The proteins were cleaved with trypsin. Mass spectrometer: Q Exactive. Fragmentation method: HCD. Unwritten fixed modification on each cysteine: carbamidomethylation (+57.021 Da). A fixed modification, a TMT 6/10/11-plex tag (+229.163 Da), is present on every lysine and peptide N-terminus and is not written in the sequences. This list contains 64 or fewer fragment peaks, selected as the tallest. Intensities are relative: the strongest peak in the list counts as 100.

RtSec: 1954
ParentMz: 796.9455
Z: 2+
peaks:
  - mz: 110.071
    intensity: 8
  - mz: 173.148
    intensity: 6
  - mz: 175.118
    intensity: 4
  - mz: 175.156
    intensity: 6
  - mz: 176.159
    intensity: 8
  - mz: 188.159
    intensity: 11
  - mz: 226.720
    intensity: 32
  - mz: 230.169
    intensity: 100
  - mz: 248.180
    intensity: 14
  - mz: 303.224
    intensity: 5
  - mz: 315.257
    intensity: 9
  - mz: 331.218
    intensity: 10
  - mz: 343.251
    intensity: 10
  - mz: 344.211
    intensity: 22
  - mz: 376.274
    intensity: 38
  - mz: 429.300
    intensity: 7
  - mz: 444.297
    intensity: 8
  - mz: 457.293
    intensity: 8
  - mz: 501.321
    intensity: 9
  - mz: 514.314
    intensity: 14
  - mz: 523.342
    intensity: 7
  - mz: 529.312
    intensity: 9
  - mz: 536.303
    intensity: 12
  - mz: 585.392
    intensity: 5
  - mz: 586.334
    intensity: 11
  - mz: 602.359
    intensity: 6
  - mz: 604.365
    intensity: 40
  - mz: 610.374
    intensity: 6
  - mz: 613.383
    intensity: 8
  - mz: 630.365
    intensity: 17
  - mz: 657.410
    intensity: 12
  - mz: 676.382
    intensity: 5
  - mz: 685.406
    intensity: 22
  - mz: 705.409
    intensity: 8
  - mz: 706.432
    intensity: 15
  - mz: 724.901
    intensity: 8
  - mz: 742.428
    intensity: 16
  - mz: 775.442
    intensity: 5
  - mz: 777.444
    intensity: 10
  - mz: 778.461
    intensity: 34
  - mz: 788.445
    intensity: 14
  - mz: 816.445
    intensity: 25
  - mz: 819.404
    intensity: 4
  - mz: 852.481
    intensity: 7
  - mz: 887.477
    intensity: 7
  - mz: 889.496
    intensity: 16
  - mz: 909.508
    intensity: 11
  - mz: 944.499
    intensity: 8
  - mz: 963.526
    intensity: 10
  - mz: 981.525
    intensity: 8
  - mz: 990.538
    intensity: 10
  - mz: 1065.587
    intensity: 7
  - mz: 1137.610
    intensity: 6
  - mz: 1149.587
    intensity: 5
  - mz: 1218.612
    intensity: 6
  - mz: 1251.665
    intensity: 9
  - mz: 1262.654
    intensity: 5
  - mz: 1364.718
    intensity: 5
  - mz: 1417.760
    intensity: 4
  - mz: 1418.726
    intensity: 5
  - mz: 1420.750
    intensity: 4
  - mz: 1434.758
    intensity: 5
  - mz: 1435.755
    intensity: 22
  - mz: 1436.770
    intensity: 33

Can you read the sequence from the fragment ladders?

The precursor m/z of 796.9455 at charge 2+ translates to a neutral mass of 1591.876 Da.

y ladder (C-terminus first), start = water + proton (19.018):
y1 376.274: +357.256 = K(+229.16)
y2 536.303: +160.029 = C(+57.02)
y? 777.444: +241.141 = perhaps L/I + Q (order unknown)
y? 963.526: +186.082 = W
y? 1149.587: +186.061 = perhaps W, or A + D, or E + G (order unknown)
y? 1262.654: +113.067 = L/I
Subtract the last y ion from the whole peptide (MH+): 330.23 = T with the terminal +229.16

b ions in order from the N-terminus, measured from a proton (1.007):
b1 331.218: +330.211 = T with the terminal +229.16
b2 444.297: +113.079 = L/I
b3 501.321: +57.024 = G
b4 630.365: +129.044 = E
b5 816.445: +186.080 = W
b6 887.477: +71.032 = A
b7 944.499: +57.022 = G
MH+ less water exceeds the last b ion by 630.37, corresponding to a stretch that the mass alone does not identify

From b 944.499, y 536.303 and the neutral mass: 113.09 = L/I

So the match is TLGEWAGLCK, and its mass works out to 1591.880 Da. The steps do not tell L from I, so the letters chosen there are not shown by the ladders.

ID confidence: secure, 99%
Annotation:
230.17 intact tag
303.22 a1
331.22 b1
376.27 y1
444.30 b2
501.32 b3
536.30 y2
602.36 a4
630.37 b4
777.44 y5
788.45 a5
816.45 b5
887.48 b6
944.50 b7
963.53 y6
1149.59 y8
1262.65 y9